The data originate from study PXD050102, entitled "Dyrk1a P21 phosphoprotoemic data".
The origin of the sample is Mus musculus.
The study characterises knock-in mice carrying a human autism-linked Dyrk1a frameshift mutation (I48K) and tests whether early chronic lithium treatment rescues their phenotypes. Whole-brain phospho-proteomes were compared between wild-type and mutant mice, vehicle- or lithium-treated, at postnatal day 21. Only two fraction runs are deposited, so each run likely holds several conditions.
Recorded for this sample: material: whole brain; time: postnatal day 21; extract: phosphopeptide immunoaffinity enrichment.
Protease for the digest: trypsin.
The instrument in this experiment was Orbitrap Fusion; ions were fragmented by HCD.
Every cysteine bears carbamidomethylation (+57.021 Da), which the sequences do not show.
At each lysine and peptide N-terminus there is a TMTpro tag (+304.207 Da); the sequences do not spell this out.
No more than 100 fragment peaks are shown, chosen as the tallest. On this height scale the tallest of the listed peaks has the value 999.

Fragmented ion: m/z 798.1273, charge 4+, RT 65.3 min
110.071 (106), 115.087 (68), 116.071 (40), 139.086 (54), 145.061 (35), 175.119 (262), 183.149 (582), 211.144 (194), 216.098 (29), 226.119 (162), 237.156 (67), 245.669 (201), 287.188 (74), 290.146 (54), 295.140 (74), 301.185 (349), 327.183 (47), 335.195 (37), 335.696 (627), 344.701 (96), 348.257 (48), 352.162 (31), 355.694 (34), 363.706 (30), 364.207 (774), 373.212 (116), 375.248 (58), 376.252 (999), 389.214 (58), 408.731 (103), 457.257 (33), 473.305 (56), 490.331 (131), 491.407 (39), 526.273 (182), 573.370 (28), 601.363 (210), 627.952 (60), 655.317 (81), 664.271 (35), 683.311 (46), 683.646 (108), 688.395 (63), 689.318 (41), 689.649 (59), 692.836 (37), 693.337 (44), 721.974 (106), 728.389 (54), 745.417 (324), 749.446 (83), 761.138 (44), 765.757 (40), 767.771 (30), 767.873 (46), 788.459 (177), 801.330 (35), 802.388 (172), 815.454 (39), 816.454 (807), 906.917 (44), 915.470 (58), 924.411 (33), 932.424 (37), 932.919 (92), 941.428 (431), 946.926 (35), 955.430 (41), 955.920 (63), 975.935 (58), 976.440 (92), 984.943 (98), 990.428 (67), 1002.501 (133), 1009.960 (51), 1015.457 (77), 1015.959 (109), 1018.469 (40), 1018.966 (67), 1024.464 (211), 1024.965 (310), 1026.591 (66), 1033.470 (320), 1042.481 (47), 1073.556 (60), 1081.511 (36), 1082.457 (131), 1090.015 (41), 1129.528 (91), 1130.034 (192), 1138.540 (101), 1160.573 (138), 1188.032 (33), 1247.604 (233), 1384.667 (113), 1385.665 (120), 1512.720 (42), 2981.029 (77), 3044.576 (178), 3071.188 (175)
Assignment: APQSGAPLPSS(+79.97)GNEQHSSASIFEHVDR
Estimated confidence: probable
Modifications: phosphorylation on S11
Elemental formula: C126[13C]7H207N38[15N]2O49P
Theoretical neutral mass: 3188.4849 Da
Error: -1.5 ppm
Explained intensity: 54%
Cleavages seen: 20 of 26
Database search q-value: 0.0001
Observed mass: 3188.480 Da
Stretches of unproven order: P7-L8, P9-S11, G12-E14, S18-A19
Fragment matches: {"175.119": "y1", "290.146": "y2", "389.214": "y3", "526.273": "y4", "655.317": "y5", "802.388": "y6", "915.470": "y7", "1002.501": "y8", "1160.573": "y10", "1247.604": "y11", "1384.667": "y12", "692.836": "y12++", "1512.720": "y13", "906.917": "y16++", "1082.457": "y19++", "721.974": "y19+++", "376.252": "b1", "473.305": "b2", "601.363": "b3", "688.395": "b4", "745.417": "b5", "816.454": "b6", "1026.591": "b8", "941.428": "y17-H3PO4++", "984.943": "y18-H3PO4++", "1033.470": "y19-H3PO4++", "1090.015": "y20-H3PO4++", "1138.540": "y21-H3PO4++", "728.389": "b5-NH3", "348.257": "a1", "573.370": "a3", "788.459": "a6", "145.061": "internal SG", "183.149": "internal PL-CO", "211.144": "internal PL", "216.098": "internal QS", "226.119": "internal PQ", "352.162": "internal HVD", "110.071": "Imm-H", "693.337": "y12++ isotope", "1385.665": "y12 isotope"}